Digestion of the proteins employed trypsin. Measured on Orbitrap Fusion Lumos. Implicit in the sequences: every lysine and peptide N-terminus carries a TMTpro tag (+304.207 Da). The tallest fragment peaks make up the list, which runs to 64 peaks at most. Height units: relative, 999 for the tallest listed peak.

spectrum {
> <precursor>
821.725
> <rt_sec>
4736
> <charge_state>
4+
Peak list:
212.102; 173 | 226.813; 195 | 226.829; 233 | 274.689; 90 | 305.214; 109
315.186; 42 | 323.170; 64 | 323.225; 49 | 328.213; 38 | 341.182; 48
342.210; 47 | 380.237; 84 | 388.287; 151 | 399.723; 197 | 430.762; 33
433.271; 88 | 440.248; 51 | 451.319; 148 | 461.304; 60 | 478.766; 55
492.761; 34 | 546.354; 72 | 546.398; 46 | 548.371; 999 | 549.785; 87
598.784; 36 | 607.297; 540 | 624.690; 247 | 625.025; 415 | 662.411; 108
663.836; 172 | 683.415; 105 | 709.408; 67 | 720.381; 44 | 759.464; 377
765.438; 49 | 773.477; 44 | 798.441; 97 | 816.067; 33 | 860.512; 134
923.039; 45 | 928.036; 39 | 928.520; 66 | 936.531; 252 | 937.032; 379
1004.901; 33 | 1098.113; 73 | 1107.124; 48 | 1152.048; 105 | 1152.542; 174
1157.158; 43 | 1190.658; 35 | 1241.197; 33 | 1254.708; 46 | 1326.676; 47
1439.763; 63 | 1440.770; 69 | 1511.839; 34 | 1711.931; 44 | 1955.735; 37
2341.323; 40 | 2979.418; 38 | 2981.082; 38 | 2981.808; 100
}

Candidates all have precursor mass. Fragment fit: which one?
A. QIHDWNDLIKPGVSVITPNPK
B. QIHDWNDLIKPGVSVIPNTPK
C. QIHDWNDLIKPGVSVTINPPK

A, which is QIHDWNDLIKPGVSVITPNPK. Compare the matched b and y ions: 23 for A, 20 for B and 20 for C.

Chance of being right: 90%
Matched peaks: [(548.371, "y2"), (607.297, "b7++"), (625.025, "b10+++ isotope"), (937.032, "b10++ isotope"), (759.464, "y4"), (936.531, "b10++"), (624.690, "b10+++"), (399.723, "b4++"), (212.102, "PN internal"), (663.836, "b8++"), (451.319, "y1"), (860.512, "y5"), (305.214, "intact tag"), (662.411, "y3"), (683.415, "b3"), (798.441, "b4"), (274.689, "y2++"), (433.271, "b1"), (549.785, "b6++"), (380.237, "y4++"), (1098.113, "b14-NH3++"), (546.354, "b2"), (1440.770, "b9 isotope"), (1439.763, "b9"), (440.248, "PGVSV internal"), (341.182, "PGVS internal"), (1326.676, "b8"), (342.210, "b3++"), (1254.708, "b17-NH3++"), (720.381, "b9++"), (598.784, "b7-NH3++"), (492.761, "b5++"), (430.762, "y5++")]